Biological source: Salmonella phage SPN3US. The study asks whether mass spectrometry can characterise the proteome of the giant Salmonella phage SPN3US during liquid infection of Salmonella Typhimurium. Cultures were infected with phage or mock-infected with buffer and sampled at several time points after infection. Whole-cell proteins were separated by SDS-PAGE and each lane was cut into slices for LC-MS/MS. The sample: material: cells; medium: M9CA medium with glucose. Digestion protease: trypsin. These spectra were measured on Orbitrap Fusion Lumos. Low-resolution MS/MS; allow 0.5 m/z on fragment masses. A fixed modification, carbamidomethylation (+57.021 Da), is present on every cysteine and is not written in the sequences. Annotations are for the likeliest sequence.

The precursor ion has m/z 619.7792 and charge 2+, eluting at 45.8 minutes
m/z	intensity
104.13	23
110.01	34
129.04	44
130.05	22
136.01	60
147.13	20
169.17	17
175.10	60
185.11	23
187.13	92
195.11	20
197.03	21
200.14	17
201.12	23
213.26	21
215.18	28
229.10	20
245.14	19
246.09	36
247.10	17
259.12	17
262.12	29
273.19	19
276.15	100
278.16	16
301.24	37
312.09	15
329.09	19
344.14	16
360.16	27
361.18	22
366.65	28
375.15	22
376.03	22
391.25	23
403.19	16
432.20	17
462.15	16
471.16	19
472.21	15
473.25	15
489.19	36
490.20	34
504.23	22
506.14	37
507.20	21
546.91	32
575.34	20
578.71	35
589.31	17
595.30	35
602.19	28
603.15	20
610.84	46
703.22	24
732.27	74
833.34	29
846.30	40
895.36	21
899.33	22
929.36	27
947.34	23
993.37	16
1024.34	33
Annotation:
- y1 +R, 175.10
- y2 +T, 276.15
- y3 +D, 391.25
- y4 +D, 506.14
- y6 +IL, 732.27
- y6++, 366.65
- y7 +N, 846.30
- y8 +M(ox), 993.37
- b2 +MN, 246.09
- y2-NH3, 259.12
- b2-NH3, 229.10
- b3-H2O, 375.15
- b4-H2O or y4-NH3, 489.19
- b5-H2O or y5-NH3, 602.19
- parent-H2O++, 610.84
First choice: MNM(ox)NILDDTR (prob. 0.90) / M(ox)NMNILDDTR (prob. 0.10)
Molecular formula: C48H83N15O19S2
Calculated monoisotopic mass: 1237.5431 Da
Explained intensity: 32%
Bond coverage: 7 of 9
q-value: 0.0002
Observed mass: 1237.544 Da